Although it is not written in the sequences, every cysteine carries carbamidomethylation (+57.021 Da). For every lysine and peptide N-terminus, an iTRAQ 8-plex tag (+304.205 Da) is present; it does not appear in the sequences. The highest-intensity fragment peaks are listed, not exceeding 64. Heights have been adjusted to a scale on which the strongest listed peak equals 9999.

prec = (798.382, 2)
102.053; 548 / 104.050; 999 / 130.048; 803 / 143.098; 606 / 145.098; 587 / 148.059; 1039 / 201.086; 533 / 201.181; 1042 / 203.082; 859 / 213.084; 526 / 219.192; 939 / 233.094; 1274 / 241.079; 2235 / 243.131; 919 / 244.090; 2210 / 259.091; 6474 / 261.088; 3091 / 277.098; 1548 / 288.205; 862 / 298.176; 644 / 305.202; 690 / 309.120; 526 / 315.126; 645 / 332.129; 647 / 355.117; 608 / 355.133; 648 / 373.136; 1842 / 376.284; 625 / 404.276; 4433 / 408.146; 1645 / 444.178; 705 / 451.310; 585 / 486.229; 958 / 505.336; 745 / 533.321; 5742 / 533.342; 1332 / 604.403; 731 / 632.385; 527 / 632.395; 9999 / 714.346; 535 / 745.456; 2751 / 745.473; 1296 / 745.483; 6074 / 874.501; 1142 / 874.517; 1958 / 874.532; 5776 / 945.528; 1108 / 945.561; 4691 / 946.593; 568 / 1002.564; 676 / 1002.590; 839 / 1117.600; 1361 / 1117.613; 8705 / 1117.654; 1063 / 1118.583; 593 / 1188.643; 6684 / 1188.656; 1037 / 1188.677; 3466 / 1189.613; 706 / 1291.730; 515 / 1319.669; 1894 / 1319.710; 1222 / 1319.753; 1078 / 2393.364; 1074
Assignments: [(148.059, "y1 +E"), (277.098, "y2 +E"), (408.146, "y3 +M"), (404.276, "b1 +V"), (533.321, "b2 +E"), (632.395, "b3 +V"), (745.473, "b4 +I"), (874.517, "b5 +E"), (945.561, "b6 +A"), (1002.590, "b7 +G"), (1117.600, "b8 +D"), (1188.643, "b9 +A"), (1319.669, "b10 +M"), (130.048, "y1-H2O"), (259.091, "y2-H2O"), (376.284, "a1"), (505.336, "a2"), (604.403, "a3"), (201.086, "internal EA"), (203.082, "internal AM"), (233.094, "internal ME-CO"), (243.131, "internal IE"), (244.090, "internal AGD"), (261.088, "internal ME"), (315.126, "internal AGDA"), (332.129, "internal AME"), (373.136, "internal EAGD"), (102.053, "immonium E"), (104.050, "immonium M")]
Match: VEVIEAGDAMEE, probability 0.99
Calculated monoisotopic mass: 1594.7703 Da
Explained intensity: 56%
Bonds covered: 11 of 11
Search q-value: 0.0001
Residues the ladder does not order: none

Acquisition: Origin (species): Arachis hypogaea. The digest was prepared with trypsin. Mass spectrometer: TripleTOF 5600.